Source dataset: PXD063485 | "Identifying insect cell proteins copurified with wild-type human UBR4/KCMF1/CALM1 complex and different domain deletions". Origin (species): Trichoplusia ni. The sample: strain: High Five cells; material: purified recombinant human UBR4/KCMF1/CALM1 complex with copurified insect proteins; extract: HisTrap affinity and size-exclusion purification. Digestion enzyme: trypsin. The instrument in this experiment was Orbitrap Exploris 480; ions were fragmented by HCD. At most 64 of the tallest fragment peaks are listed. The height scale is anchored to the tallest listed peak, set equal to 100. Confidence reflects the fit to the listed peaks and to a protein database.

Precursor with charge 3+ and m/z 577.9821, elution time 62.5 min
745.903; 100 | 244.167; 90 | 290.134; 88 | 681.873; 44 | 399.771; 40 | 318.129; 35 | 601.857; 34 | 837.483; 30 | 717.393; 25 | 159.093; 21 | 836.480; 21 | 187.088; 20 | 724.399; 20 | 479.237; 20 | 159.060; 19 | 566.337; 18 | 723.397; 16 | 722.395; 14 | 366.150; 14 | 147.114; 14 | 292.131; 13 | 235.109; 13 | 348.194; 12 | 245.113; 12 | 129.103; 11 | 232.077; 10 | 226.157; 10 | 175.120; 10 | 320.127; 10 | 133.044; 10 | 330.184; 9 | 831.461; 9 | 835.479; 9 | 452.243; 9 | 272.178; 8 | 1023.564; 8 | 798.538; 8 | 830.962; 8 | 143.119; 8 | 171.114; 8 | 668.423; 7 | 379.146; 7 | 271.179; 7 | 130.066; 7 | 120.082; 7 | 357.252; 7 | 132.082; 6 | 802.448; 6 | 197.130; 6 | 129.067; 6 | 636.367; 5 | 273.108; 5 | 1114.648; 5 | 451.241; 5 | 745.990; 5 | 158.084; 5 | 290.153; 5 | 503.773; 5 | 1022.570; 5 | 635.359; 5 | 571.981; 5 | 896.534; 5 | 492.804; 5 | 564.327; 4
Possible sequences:
1. AGLGAC(cam)AFADLGALLRR, 0.99
Molecular formula: C75H126N24O21S | Monoisotopic mass: 1730.9250 Da | Precursor error: -0.3 ppm | Bonds covered: 10 of 16 | Protein: Ran-binding protein 9 (LOC113505256, A0A7E5WU34) | Position in protein: 152-168 | Taxon: Trichoplusia ni | Neutral mass: 1730.924 Da | Residues the ladder does not order: A9-D10, L11-R16
Identified fragments: y14^2+ 745.903; y12^2+ 681.873; y7^2+ 399.771; y11^2+ 601.857; y13^2+ 717.393; y10^2+ 566.337; y1 175.120; C(cam) immonium 133.044; y16^2+ isotope 831.461; y7 798.538; y16^2+ 830.962; y6-NH3 668.423; int. C(cam)AF 379.146; F immonium 120.082; y15^2+ 802.448; b2 129.067; y10-NH3 1114.648; int. AFA 290.153; prec-H2O^3+ 571.981; y8-NH3 896.534; y9^2+ 492.804